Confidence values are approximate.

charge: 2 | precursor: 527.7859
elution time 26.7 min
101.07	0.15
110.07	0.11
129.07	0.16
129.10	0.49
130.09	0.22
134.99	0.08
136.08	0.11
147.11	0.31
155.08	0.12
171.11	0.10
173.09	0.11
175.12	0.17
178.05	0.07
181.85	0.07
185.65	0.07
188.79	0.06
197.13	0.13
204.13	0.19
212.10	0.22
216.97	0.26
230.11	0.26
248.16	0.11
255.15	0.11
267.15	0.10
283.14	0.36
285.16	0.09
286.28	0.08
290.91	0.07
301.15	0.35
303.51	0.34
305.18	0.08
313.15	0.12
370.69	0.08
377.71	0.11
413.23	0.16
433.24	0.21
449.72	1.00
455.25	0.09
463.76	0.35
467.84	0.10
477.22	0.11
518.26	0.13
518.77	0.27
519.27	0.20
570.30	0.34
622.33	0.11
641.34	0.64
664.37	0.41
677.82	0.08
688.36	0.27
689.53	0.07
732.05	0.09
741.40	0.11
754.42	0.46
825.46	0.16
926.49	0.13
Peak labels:
147.11: y(1)
754.42: y(7)
377.71: y(7)^2
825.46: y(8)
413.23: y(8)^2
463.76: y(9)^2
230.11: b(2)
301.15: b(3)
129.10: y(1)-H2O
130.09: y(1)-NH3
267.15: y(2)-NH3
212.10: b(2)-H2O
283.14: b(3)-H2O
101.07: a(1)
519.27: p-NH3^2
110.07: imm H
Candidate sequences:
* QTAAQSIAHK - 90%
Mods: none | Molecular formula: C44H75N15O15 | Error: +0.5 ppm | Bond coverage: 4 of 9 | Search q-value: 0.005 | Order not shown by the fragments: A4-H9

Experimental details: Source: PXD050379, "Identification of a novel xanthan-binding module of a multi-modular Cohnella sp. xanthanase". Species: Cohnella sp. Proteins were proteolysed with trypsin. Fragmentation: HCD; instrument: Q Exactive HF.